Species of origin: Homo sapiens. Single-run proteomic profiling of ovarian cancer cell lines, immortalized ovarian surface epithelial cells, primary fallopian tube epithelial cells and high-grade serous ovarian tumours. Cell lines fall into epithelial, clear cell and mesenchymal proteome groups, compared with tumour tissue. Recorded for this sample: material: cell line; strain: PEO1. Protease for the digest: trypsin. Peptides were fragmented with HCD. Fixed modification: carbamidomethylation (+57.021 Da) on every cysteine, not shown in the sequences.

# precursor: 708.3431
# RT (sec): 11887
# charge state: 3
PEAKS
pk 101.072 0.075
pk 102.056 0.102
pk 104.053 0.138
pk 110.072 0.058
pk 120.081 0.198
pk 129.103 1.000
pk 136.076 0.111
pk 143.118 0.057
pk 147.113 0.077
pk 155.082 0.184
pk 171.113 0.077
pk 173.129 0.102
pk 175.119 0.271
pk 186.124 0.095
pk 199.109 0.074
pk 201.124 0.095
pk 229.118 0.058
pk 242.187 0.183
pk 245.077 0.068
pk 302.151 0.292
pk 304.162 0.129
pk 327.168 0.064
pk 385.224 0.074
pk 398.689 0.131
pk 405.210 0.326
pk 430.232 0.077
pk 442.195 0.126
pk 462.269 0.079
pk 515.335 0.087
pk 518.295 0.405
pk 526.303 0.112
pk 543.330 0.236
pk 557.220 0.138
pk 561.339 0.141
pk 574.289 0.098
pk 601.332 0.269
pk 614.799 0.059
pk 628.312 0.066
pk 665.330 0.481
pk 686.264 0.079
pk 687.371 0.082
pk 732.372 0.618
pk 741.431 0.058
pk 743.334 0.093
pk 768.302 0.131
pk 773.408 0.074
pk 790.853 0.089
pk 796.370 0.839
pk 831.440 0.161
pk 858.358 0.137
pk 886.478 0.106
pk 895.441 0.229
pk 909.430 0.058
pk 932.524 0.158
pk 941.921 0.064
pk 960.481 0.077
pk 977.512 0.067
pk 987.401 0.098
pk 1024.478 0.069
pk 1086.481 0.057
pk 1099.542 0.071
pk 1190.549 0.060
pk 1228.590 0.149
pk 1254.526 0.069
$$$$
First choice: KLPGFPTQDDEVMM[+15.9949]LTER 98%
PTMs: oxidation on M14
Formula: C91H147N23O31S2
Calculated mass: 2122.0075 Da
Precursor error: -0.0 ppm
Matched intensity: 69%
Backbone bonds with an ion: 12 of 17
Protein: Probable ATP-dependent RNA helicase DDX47 (DDX47, Q9H0S4)
Protein positions: 385-402
What each peak is:
imm. Q	101.072
imm. E	102.056
imm. M	104.053
imm. F	120.081
internal-PG	155.082
internal-PT-CO	171.113
y1	175.119
internal-PT	199.109
internal-EV-CO	201.124
internal-EV	229.118
b2	242.187
internal-DE	245.077
internal-PGF	302.151
y2	304.162
internal-PTQ	327.168
y6++	398.689
y3	405.210
internal-PTQD	442.195
a5	515.335
y4	518.295
b5-NH3	526.303
b5	543.330
internal-PTQDD	557.220
y5-CH4SO	601.332
b11++	614.799
internal-PGFPTQ	628.312
y5	665.330
internal-PTQDDE	686.264
y6-CH4SO	732.372
b7	741.431
y13++	790.853
y6	796.370
y7-CH4SO	831.440
y7	895.441
y8-CH4SO	960.481
y8	1024.478
b10	1099.542
b11	1228.590
y10	1254.526